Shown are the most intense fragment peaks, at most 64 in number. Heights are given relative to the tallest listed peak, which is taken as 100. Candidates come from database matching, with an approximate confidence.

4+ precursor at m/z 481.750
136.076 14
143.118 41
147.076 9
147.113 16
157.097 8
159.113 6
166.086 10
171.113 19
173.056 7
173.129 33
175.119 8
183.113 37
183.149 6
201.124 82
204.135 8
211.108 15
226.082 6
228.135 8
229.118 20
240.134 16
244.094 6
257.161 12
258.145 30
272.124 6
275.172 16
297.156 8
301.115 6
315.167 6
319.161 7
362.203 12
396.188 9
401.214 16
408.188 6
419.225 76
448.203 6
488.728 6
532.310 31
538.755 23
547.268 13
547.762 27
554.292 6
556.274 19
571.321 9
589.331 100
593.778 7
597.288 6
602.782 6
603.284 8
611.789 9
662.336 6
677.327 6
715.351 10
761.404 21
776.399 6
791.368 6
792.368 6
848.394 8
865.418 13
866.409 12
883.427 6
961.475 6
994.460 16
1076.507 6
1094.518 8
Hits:
* EVEKEHGLGDQIGLGSQK | 99%
Elemental formula: C81H134N24O30
Explained intensity: 65%
Bond coverage: 9 of 17
Source protein: Transmembrane protein 205 (tmem205, A0A8C4GNN3)
Protein positions: 119-136
Measured neutral mass: 1922.971 Da
Residues the ladder does not order: E1-V2, E3-D10
Peak labels: 589.331 = y6, 201.124 = a2, 419.225 = y4, 143.118 = internal-GL-CO, 532.310 = y5, 258.145 = y2-NH3, 547.762 = b10²⁺, 538.755 = b10-H2O²⁺, 229.118 = b2, 171.113 = internal-GL, 147.113 = y1, 401.214 = y4-H2O, 275.172 = y2, 211.108 = b2-H2O, 362.203 = y3, 257.161 = y2-H2O, 571.321 = y6-H2O, 396.188 = b7-H2O²⁺, 611.789 = b11²⁺, 603.284 = b11-H2O²⁺+i, 1094.518 = b10, 228.135 = internal-GLG, 173.056 = internal-GD, 602.782 = b11-H2O²⁺, 315.167 = internal-GLGS, 961.475 = b9-H2O, 1076.507 = b10-H2O, 597.288 = b5-H2O, 791.368 = b7-H2O, 244.094 = internal-DQ, 301.115 = internal-GDQ

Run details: Sample origin: Dicentrarchus labrax. Sample conditions: material: liver; time: 85 days of feeding. Protein digestion was performed with trypsin. Measured on Q Exactive.